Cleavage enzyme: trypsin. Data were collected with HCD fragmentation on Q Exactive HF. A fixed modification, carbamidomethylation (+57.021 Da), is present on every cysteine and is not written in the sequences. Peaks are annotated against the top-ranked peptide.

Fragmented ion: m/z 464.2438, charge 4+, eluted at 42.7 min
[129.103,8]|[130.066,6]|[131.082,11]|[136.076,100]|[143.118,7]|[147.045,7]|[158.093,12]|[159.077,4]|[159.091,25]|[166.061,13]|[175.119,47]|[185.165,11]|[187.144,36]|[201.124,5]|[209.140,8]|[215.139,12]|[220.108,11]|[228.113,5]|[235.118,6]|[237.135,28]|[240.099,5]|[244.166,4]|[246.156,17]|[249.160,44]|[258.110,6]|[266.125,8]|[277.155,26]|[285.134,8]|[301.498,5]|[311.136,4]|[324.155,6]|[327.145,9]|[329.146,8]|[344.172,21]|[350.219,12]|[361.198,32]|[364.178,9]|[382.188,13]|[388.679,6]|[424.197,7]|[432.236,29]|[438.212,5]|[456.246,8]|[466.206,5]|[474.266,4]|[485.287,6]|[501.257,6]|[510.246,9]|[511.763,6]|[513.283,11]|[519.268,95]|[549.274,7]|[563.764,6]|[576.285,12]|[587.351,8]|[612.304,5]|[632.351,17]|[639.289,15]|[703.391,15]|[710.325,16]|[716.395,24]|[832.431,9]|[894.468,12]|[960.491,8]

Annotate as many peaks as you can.
175.119 y1, 361.198 y2, 432.236 y3, 519.268 y4, 632.351 y5, 703.391 y6, 832.431 y7, 960.491 y8, 549.274 y9(2+), 277.155 b2, 513.283 b4, 894.468 b7, 511.763 b8(2+), 576.285 b9(2+), 158.093 y1-NH3, 344.172 y2-NH3, 501.257 y4-H2O, 249.160 a2, 485.287 a4, 131.082 internal SA-CO, 159.077 internal SA, 201.124 internal IS, 209.140 internal VH-CO, 235.118 internal HP, 237.135 internal VH, 240.099 internal QE-H2O, 258.110 internal QE, 266.125 internal HQ, 285.134 internal FH, 311.136 internal QEA-H2O, 329.146 internal QEA, 350.219 internal LVH, 382.188 internal HPF, 466.206 internal HQEA, 510.246 internal PFHQ, 639.289 internal PFHQE, 710.325 internal PFHQEA, 136.076 Imm-Y, 159.091 Imm-W

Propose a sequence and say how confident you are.
YLVHPFHQEAISAWR
Confidence: near certain

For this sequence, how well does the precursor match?
Calculation gives m/z 464.2416, hence an error of +4.7 ppm.

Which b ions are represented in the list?
b2, b4, b7, b8 and b9.